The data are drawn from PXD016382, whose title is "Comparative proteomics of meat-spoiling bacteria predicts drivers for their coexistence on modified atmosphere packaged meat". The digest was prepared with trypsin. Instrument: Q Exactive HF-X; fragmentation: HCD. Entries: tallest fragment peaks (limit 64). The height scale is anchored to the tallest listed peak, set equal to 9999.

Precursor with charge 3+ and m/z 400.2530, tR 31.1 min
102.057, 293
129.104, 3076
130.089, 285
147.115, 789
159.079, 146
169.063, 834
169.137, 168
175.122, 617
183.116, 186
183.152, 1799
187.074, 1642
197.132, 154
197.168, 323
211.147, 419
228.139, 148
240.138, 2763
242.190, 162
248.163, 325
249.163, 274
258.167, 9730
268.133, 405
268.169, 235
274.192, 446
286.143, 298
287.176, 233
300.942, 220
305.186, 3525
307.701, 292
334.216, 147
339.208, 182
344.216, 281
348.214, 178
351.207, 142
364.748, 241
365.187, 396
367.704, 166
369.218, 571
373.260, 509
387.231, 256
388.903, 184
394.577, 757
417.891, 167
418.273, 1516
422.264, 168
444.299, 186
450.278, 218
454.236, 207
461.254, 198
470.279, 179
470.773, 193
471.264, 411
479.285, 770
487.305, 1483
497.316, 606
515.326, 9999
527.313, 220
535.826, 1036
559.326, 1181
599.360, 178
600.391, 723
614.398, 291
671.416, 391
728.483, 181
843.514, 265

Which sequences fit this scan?
KLNDKLNVVR (99%)

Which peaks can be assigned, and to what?
* 175.12 = y1
* 242.19 = b2
* 274.19 = y2
* 339.21 = b3-NH3
* 348.21 = b6-NH3^2+
* 364.75 = y6^2+
* 373.26 = y3
* 394.58 = p-NH3^3+
* 422.26 = y7^2+
* 454.24 = b4-NH3
* 470.28 = y4-NH3
* 470.77 = y8-NH3^2+
* 471.26 = b4
* 479.29 = y8^2+
* 487.31 = y4
* 527.31 = y9-NH3^2+
* 535.83 = y9^2+
* 599.36 = b5
* 600.39 = y5
* 728.48 = y6
* 843.51 = y7
Probable co-eluting peptide: EGVPIGTK [z=2] - y1 147.12, b2 187.07, y2 248.16, b3 286.14, y3 305.19, y4 418.27, y5 515.33, y6 614.40, y7 671.42